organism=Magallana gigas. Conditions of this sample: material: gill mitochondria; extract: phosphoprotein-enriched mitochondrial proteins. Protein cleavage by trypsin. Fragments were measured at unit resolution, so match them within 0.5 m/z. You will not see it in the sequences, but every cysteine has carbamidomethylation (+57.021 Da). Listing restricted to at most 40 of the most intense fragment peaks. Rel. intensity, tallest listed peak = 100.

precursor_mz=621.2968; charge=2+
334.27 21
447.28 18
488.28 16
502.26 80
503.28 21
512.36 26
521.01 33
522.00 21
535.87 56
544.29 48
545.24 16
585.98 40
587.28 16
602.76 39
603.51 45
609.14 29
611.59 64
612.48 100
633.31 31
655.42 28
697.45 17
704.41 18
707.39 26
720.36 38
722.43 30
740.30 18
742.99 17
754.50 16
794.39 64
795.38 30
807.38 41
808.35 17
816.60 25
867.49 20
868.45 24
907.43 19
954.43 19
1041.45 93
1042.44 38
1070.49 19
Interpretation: TVSFSSMPTER
Chance of being right: 0.99
Also possible: none close
Modifications: none; Chemical formula: C52H84N14O19S; Error: +2.6 ppm; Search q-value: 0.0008; Protein: Phosphoinositide phospholipase C (CGI_10013004, K1PZR1); Taxon: Magallana gigas
Annotation: 502.26 [y4+], 503.28 [y4+ isotope], 512.36 [y9-H2O++], 609.14 [b6+], 612.48 [precursor-H2O++], 633.31 [y5+], 720.36 [y6+], 740.30 [b7+], 807.38 [y7+], 808.35 [y7+ isotope], 954.43 [y8+], 1041.45 [y9+], 1042.44 [y9+ isotope]